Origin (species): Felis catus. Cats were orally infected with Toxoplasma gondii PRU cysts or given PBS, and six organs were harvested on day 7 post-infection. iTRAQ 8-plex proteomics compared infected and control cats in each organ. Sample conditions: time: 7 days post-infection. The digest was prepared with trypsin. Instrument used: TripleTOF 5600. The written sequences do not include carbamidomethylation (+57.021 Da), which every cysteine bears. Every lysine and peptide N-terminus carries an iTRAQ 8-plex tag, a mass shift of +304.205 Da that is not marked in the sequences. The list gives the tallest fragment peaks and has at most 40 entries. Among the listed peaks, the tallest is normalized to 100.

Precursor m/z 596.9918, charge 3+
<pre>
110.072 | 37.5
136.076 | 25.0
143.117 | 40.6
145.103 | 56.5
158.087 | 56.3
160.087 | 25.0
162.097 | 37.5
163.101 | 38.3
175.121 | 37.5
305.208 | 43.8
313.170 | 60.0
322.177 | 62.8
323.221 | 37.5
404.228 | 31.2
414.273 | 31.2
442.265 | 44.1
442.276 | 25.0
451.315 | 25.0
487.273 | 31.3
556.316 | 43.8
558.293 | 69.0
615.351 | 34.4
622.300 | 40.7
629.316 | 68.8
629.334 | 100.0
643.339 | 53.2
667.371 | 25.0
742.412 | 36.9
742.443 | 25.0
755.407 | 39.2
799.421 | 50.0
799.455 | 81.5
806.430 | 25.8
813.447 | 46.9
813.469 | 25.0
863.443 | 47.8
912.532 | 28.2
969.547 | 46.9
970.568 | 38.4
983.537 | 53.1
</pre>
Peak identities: 175.121 is y1, 404.228 is y4, 622.300 is y6, 806.430 is y8, 863.443 is y9, 442.276 is b1, 556.316 is b3, 643.339 is b4, 322.177 is b4++, 813.447 is b6, 912.532 is y10-CH4SO, 969.547 is y11-CH4SO, 313.170 is b4-H2O++, 414.273 is a1, 615.351 is a4, 110.072 is H immonium
Top hit: HGGSLGLGLAAM[+15.9949]GTAR (prob. 99%)
Modified residues: oxidation on M12
Elemental formula: C68[13C]7H129N24[15N]O23S
Mass error: -4.7 ppm
Share of listed intensity explained: 38%
Backbone bonds with an ion: 9 of 15
Residues whose order the peaks leave open: L5-G6, L9-A10, A11-M12, G13-A15